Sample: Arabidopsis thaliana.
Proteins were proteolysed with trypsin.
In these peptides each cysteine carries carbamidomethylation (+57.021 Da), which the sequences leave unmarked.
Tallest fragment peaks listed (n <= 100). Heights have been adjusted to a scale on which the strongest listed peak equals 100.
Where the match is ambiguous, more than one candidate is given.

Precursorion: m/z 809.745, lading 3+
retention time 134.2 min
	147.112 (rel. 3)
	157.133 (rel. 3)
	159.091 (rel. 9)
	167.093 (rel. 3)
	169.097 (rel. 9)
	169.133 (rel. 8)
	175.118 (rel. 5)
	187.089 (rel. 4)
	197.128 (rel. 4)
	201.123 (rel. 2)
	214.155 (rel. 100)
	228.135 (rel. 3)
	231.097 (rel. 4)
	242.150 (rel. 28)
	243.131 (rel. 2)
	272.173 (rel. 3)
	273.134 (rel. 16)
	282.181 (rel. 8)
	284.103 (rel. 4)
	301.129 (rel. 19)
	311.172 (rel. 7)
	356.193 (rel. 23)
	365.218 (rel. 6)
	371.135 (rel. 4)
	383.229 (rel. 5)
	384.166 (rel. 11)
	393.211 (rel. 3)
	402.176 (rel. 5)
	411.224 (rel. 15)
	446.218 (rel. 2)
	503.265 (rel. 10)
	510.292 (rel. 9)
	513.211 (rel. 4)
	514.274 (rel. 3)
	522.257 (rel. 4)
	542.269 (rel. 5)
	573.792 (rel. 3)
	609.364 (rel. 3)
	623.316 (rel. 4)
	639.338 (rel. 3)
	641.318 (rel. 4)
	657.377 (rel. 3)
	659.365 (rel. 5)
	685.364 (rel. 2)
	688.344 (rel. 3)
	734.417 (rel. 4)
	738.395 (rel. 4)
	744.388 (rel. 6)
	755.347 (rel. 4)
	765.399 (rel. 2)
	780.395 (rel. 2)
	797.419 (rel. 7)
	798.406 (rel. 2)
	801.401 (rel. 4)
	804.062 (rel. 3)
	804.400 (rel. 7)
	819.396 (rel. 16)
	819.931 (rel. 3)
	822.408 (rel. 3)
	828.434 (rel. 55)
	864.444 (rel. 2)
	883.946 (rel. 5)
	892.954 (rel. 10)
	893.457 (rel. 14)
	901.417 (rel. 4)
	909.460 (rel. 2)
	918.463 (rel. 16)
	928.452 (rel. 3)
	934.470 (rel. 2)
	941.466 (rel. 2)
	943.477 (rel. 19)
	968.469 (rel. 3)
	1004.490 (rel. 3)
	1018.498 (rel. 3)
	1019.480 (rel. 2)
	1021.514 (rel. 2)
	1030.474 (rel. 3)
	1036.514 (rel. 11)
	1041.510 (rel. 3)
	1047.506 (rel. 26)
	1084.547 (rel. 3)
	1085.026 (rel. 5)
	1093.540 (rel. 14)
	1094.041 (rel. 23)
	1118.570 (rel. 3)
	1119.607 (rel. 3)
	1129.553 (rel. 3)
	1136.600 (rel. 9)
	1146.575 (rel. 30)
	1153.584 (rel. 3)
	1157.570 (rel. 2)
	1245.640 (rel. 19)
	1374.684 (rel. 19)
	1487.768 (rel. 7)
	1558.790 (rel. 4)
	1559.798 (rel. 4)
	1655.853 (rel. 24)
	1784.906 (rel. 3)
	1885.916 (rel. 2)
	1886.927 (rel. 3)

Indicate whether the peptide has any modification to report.
None.

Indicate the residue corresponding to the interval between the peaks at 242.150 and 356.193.
Gap of 114.043 observed, consistent with residue mass 114.043 for asparagine (N).

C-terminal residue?
That is lysine (K).

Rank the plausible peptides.
GALNWTEPALEVVEVCRPCVK - very high, 99%

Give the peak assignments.
147.112 -> y1, 503.265 -> y4, 659.365 -> y5, 819.396 -> y6, 918.463 -> y7, 1047.506 -> y8, 1146.575 -> y9, 573.792 -> y9++, 1245.640 -> y10, 1374.684 -> y11, 1487.768 -> y12, 744.388 -> y12++, 1655.853 -> y14, 828.434 -> y14++, 1784.906 -> y15, 892.954 -> y15++, 943.477 -> y16++, 1036.514 -> y17++, 1093.540 -> y18++, 242.150 -> b3, 356.193 -> b4, 542.269 -> b5, 1030.474 -> y8-NH3, 1129.553 -> y9-NH3, 883.946 -> y15-H2O++, 934.470 -> y16-H2O++, 1085.026 -> y18-NH3++, 214.155 -> a3, 514.274 -> a5, 804.062 -> parent-NH3+++, 169.097 -> int(PA), 228.135 -> int(LN), 231.097 -> int(TE), 273.134 -> int(NW-CO), 282.181 -> int(PAL), 301.129 -> int(NW), 384.166 -> int(NWT-H2O), 402.176 -> int(NWT), 411.224 -> int(EPAL), 510.292 -> int(PALEV), 609.364 -> int(PALEVV), 159.091 -> immonium W, 804.400 -> parent-NH3+++ isotope, 893.457 -> y15++ isotope, 1094.041 -> y18++ isotope

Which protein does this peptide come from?
Protein TPLATE (TPLATE, F4J8D3), residues 496 to 516; it is shared, with other genes numbering 1.